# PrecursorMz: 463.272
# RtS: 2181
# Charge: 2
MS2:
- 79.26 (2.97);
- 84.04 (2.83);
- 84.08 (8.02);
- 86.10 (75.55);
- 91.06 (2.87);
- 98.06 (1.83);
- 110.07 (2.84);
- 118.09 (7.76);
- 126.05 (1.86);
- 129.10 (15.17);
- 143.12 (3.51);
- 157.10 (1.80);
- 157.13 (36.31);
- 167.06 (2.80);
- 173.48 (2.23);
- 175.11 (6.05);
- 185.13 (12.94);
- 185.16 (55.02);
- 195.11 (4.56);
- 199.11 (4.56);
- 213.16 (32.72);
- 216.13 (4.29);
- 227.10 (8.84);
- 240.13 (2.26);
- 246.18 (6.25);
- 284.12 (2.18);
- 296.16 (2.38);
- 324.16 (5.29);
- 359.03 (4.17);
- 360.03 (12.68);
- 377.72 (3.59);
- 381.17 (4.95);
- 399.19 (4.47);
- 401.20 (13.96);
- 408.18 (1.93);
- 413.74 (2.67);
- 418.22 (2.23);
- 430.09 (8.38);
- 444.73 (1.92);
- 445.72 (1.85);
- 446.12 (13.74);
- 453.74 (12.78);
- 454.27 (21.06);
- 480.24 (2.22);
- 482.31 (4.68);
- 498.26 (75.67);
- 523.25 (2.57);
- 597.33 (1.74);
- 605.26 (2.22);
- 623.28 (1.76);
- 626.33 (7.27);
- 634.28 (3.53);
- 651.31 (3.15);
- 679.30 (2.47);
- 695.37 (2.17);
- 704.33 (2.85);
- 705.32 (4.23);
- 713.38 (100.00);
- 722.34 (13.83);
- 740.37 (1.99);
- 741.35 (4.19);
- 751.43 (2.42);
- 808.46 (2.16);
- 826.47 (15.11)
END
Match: VLSKPPEGV, very high, 99%
Molecular formula: C42H72N10O13
Calculated mass: 924.5280 Da
Share of listed intensity explained: 67%
Cleavages seen: 6 of 8
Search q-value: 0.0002
Protein match: A-kinase anchor protein 12 (AKAP12, Q02952)
Residues: 488-496
Organism: Homo sapiens
Measured neutral mass: 924.529 Da
Stretches of unproven order: S3-K4, P6-E7
Fragment assignments:
118.09: y1
175.11: y2
401.20: y4
498.26: y5
713.38: y7
826.47: y8
413.74: y8(2+)
213.16: b2
751.43: b7
808.46: b8
157.10: y2-H2O
480.24: y5-H2O
695.37: y7-H2O
185.16: a2
454.27: precursor-H2O(2+)
195.11: int PP
199.11: int PE-CO
216.13: int SK
227.10: int PE
284.12: int PEG
324.16: int PPE
84.04: imm(E-H2O)
84.08: imm(K-NH3)
86.10: imm(L/I)

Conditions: Sampled organism(s): Homo sapiens. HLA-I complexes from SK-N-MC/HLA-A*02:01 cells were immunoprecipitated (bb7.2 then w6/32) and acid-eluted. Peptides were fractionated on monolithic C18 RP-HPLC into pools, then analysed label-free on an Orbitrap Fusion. The sample: run type: fraction series; strain: SK-N-MC expressing HLA-A*02:01; material: cells; health: Ewing sarcoma; treatment: interferon gamma; dose: 100 IU/mL; time: 24 h; extract: HLA class I peptides (bb7.2 immunoprecipitation); fraction: 2. No protease digestion was performed before the peptides were measured. Run on Orbitrap Fusion, fragmented with HCD.